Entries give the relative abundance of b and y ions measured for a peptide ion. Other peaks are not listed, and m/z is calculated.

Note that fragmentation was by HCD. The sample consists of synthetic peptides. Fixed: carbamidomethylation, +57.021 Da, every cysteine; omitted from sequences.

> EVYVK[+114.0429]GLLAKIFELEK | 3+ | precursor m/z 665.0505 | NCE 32
> mz 1502.894 abund 30 y12
> mz 1260.756 abund 190 y11
> mz 1203.735 abund 30 y10
> mz 1090.651 abund 120 y9
> mz 977.567 abund 170 y8
> mz 932.551 abund 20 y15^2
> mz 906.529 abund 150 y7
> mz 883.017 abund 729 y14^2
> mz 859.498 abund 60 b14^2
> mz 801.485 abund 490 y13^2
> mz 778.435 abund 260 y6
> mz 751.951 abund 999 y12^2
> mz 665.350 abund 240 y5
> mz 630.882 abund 500 y11^2
> mz 602.371 abund 20 y10^2
> mz 545.829 abund 70 y9^2
> mz 518.282 abund 70 y4
> mz 491.250 abund 20 b4
> mz 489.287 abund 80 y8^2
> mz 453.768 abund 60 y7^2
> mz 392.182 abund 80 b3
> mz 389.721 abund 10 y6^2
> mz 389.239 abund 110 y3
> mz 276.155 abund 90 y2
> mz 229.118 abund 210 b2
> mz 147.113 abund 140 y1

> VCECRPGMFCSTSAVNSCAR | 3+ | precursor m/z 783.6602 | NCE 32
> mz 1359.578 abund 60 y12
> mz 1297.495 abund 110 b10
> mz 1212.510 abund 280 y11
> mz 1137.464 abund 310 b9
> mz 1125.453 abund 480 y19^2
> mz 1052.479 abund 589 y10
> mz 1045.437 abund 759 y18^2
> mz 990.395 abund 270 b8
> mz 980.916 abund 290 y17^2
> mz 972.397 abund 70 b17^2
> mz 965.447 abund 519 y9
> mz 900.901 abund 110 y16^2
> mz 864.399 abund 999 y8
> mz 859.355 abund 70 b7
> mz 822.850 abund 50 y15^2
> mz 777.367 abund 689 y7
> mz 706.330 abund 839 y6
> mz 705.281 abund 320 b5
> mz 649.251 abund 80 b10^2
> mz 607.262 abund 879 y5
> mz 569.236 abund 60 b9^2
> mz 549.180 abund 50 b4
> mz 495.701 abund 120 b8^2
> mz 493.219 abund 270 y4
> mz 406.187 abund 110 y3
> mz 389.149 abund 130 b3
> mz 260.106 abund 400 b2
> mz 246.156 abund 60 y2
> mz 175.119 abund 200 y1

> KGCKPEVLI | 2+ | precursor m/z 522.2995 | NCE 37
> mz 912.497 abund 292 b8
> mz 799.413 abund 999 b7
> mz 700.345 abund 682 b6
> mz 570.350 abund 85 y5
> mz 474.249 abund 950 b4
> mz 456.752 abund 146 b8^2
> mz 400.210 abund 402 b7^2
> mz 350.676 abund 183 b6^2
> mz 346.154 abund 414 b3
> mz 245.186 abund 694 y2
> mz 186.124 abund 98 b2
> mz 132.102 abund 524 y1

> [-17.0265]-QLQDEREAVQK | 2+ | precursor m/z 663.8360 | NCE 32
> mz 1180.559 abund 420 b10
> mz 1052.501 abund 999 b9
> mz 974.490 abund 100 y8
> mz 953.432 abund 539 b8
> mz 882.395 abund 220 b7
> mz 859.463 abund 50 y7
> mz 753.353 abund 70 b6
> mz 730.421 abund 60 y6
> mz 597.251 abund 20 b5
> mz 574.320 abund 20 y5
> mz 551.778 abund 40 y9^2
> mz 487.749 abund 40 y8^2
> mz 477.220 abund 60 b8^2
> mz 468.209 abund 60 b4
> mz 445.277 abund 70 y4
> mz 441.701 abund 60 b7^2
> mz 430.235 abund 300 y7^2
> mz 374.240 abund 80 y3
> mz 365.714 abund 30 y6^2
> mz 353.182 abund 150 b3
> mz 275.171 abund 280 y2
> mz 225.123 abund 70 b2
> mz 147.113 abund 400 y1

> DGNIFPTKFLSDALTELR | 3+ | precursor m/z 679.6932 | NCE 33
> mz 1490.821 abund 20 y13
> mz 1393.769 abund 70 y12
> mz 1335.658 abund 20 b12
> mz 1292.721 abund 60 y11
> mz 1164.626 abund 420 y10
> mz 1133.599 abund 40 b10
> mz 1020.515 abund 120 b9
> mz 1017.557 abund 360 y9
> mz 904.473 abund 729 y8
> mz 875.991 abund 20 y15^2
> mz 873.446 abund 30 b8
> mz 819.448 abund 609 y14^2
> mz 817.441 abund 300 y7
> mz 745.914 abund 639 y13^2
> mz 745.352 abund 10 b7
> mz 702.414 abund 400 y6
> mz 697.388 abund 80 y12^2
> mz 646.864 abund 210 y11^2
> mz 631.377 abund 390 y5
> mz 547.251 abund 90 b5
> mz 518.293 abund 549 y4
> mz 417.246 abund 130 y3
> mz 400.183 abund 240 b4
> mz 316.192 abund 10 y5^2
> mz 288.203 abund 310 y2
> mz 287.099 abund 999 b3
> mz 175.119 abund 110 y1
> mz 173.056 abund 140 b2

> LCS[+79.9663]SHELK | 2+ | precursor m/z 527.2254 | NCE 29
> mz 940.359 abund 470 y7
> mz 907.338 abund 200 b7
> mz 794.254 abund 509 b6
> mz 780.329 abund 999 y6
> mz 613.330 abund 659 y5
> mz 526.298 abund 240 y4
> mz 470.683 abund 679 y7^2
> mz 389.239 abund 210 y3
> mz 274.122 abund 629 b2
> mz 260.197 abund 719 y2
> mz 147.113 abund 729 y1

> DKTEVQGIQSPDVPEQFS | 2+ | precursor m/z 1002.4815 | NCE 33
> mz 1397.691 abund 120 b13
> mz 1298.622 abund 100 b12
> mz 1183.595 abund 20 b11
> mz 1086.543 abund 120 b10
> mz 1005.452 abund 30 y9
> mz 999.511 abund 120 b9
> mz 918.420 abund 90 y8
> mz 871.452 abund 180 b8
> mz 812.397 abund 20 b15^2
> mz 758.368 abund 70 b7
> mz 706.341 abund 60 y6
> mz 701.346 abund 110 b6
> mz 607.272 abund 999 y5
> mz 573.288 abund 120 b5
> mz 510.219 abund 50 y4
> mz 381.177 abund 190 y3
> mz 345.177 abund 30 b3
> mz 253.118 abund 140 y2
> mz 244.129 abund 260 b2
> mz 106.050 abund 80 y1

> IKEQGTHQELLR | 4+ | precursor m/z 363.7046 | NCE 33
> mz 953.516 abund 150 y8
> mz 896.495 abund 50 y7
> mz 795.447 abund 220 y6
> mz 794.416 abund 20 b7
> mz 658.388 abund 999 y5
> mz 605.812 abund 160 y10^2
> mz 541.291 abund 50 y9^2
> mz 530.330 abund 769 y4
> mz 526.262 abund 120 b9^2
> mz 477.262 abund 200 y8^2
> mz 448.751 abund 90 y7^2
> mz 446.909 abund 160 y11^3
> mz 401.287 abund 529 y3
> mz 398.227 abund 450 y6^2
> mz 397.711 abund 10 b7^2
> mz 371.229 abund 20 b3
> mz 288.203 abund 689 y2
> mz 242.186 abund 50 b2
> mz 201.147 abund 10 y3^2
> mz 175.119 abund 709 y1

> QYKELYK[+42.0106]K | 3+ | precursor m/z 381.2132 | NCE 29
> mz 850.503 abund 30 y6
> mz 825.414 abund 10 b6
> mz 722.408 abund 150 y5
> mz 593.366 abund 200 y4
> mz 549.267 abund 20 b4
> mz 507.287 abund 30 y7^2
> mz 498.263 abund 60 b7^2
> mz 480.282 abund 819 y3
> mz 425.755 abund 90 y6^2
> mz 317.218 abund 999 y2
> mz 297.186 abund 20 y4^2
> mz 292.129 abund 20 b2
> mz 275.137 abund 10 b4^2
> mz 240.644 abund 100 y3^2
> mz 147.113 abund 170 y1

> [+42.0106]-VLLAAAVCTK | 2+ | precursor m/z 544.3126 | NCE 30
> mz 946.539 abund 40 y9
> mz 833.455 abund 290 y8
> mz 720.371 abund 999 y7
> mz 680.434 abund 20 b7
> mz 649.334 abund 669 y6
> mz 581.366 abund 70 b6
> mz 578.297 abund 320 y5
> mz 510.329 abund 140 b5
> mz 507.260 abund 210 y4
> mz 473.773 abund 50 y9^2
> mz 439.292 abund 310 b4
> mz 417.231 abund 50 y8^2
> mz 408.191 abund 170 y3
> mz 368.254 abund 529 b3
> mz 360.689 abund 10 y7^2
> mz 255.170 abund 829 b2
> mz 248.160 abund 40 y2
> mz 147.113 abund 30 y1

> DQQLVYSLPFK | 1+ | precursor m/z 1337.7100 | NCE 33
> mz 834.399 abund 50 b7
> mz 754.413 abund 210 y6
> mz 747.367 abund 110 b6
> mz 591.350 abund 240 y5
> mz 584.304 abund 519 b5
> mz 504.318 abund 190 y4
> mz 485.235 abund 999 b4
> mz 391.234 abund 859 y3
> mz 372.151 abund 959 b3
> mz 294.181 abund 90 y2
> mz 244.093 abund 240 b2
> mz 147.113 abund 80 y1

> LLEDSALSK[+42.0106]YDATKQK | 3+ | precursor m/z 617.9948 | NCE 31
> mz 1381.732 abund 20 y12
> mz 1294.700 abund 40 y11
> mz 1223.663 abund 190 y10
> mz 1110.579 abund 579 y9
> mz 1023.547 abund 210 y8
> mz 869.947 abund 350 y15^2
> mz 853.441 abund 390 y7
> mz 813.404 abund 999 y14^2
> mz 748.883 abund 380 y13^2
> mz 691.370 abund 340 y12^2
> mz 690.378 abund 210 y6
> mz 647.854 abund 150 y11^2
> mz 629.314 abund 30 b6
> mz 612.335 abund 210 y10^2
> mz 575.351 abund 160 y5
> mz 555.793 abund 190 y9^2
> mz 512.277 abund 50 y8^2
> mz 504.314 abund 90 y4
> mz 427.224 abund 10 y7^2
> mz 403.266 abund 100 y3
> mz 356.218 abund 30 b3
> mz 275.171 abund 100 y2
> mz 227.175 abund 350 b2
> mz 147.113 abund 70 y1

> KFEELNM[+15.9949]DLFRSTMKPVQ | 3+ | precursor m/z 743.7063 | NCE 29
> mz 1051.008 abund 327 y17^2
> mz 1042.021 abund 155 b17^2
> mz 992.487 abund 69 b16^2
> mz 977.474 abund 310 y16^2
> mz 943.961 abund 293 b15^2
> mz 912.953 abund 207 y15^2
> mz 879.913 abund 172 b14^2
> mz 848.431 abund 189 y14^2
> mz 814.393 abund 69 b13^2
> mz 791.889 abund 207 y13^2
> mz 761.383 abund 69 b6
> mz 734.868 abund 155 y12^2
> mz 647.340 abund 69 b5
> mz 603.837 abund 138 y10^2
> mz 534.256 abund 69 b4
> mz 471.293 abund 138 y4
> mz 405.213 abund 86 b3
> mz 343.198 abund 603 y3
> mz 276.171 abund 155 b2
> mz 246.145 abund 121 y2
> mz 147.076 abund 999 y1